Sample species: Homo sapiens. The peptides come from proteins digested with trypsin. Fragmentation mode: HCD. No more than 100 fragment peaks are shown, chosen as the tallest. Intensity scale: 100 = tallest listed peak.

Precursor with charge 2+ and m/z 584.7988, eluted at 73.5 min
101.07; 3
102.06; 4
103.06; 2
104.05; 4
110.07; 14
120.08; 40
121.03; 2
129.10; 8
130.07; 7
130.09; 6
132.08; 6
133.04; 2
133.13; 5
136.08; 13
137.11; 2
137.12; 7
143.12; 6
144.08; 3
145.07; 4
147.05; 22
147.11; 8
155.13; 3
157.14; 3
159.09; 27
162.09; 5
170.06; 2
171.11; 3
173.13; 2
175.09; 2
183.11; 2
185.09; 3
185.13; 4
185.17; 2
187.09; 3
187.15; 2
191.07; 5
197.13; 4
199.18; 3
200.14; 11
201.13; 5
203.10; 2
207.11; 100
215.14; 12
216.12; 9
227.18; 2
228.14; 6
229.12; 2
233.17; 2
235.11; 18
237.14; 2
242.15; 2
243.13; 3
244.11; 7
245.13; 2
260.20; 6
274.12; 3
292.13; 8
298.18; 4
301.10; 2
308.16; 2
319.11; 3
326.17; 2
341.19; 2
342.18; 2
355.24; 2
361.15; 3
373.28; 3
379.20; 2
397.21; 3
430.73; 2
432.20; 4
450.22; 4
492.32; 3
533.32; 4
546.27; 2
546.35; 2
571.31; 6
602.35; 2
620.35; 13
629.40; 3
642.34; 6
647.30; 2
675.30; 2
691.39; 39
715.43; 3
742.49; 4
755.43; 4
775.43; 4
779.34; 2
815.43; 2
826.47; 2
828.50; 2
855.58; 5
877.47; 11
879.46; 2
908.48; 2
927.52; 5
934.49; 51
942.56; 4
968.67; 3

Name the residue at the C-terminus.
Lysine (K).

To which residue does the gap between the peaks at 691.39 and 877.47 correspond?
The spacing of 186.08 matches tryptophan (W), whose residue mass is 186.08.

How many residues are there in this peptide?
A total of 10 residues.

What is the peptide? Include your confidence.
SFGWASC(+57.02)LLK
How sure: very strong, 99%

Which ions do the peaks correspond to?
120.08 [imm(F)], 129.10 [y(1)-18], 130.09 [y(1)-17], 133.04 [imm(C(cam))], 147.11 [y(1)], 159.09 [imm(W)], 199.18 [int(LL-28)], 207.11 [a(2)], 216.12 [int(GW-28)], 227.18 [int(LL)], 235.11 [b(2)], 244.11 [int(GW)], 260.20 [y(2)], 274.12 [b(3)-18], 292.13 [b(3)], 301.10 [int(ASC(+57.02)-18)], 319.11 [int(ASC(+57.02))], 361.15 [int(SC(+57.02)L)], 373.28 [y(3)], 430.73 [y(7)-17^2], 432.20 [int(ASC(+57.02)L)], 533.32 [y(4)], 620.35 [y(5)], 691.39 [y(6)], 877.47 [y(7)], 934.49 [y(8)]

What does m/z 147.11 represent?
The peak at m/z 147.11 is y(1): the last residue (K), charge 1+.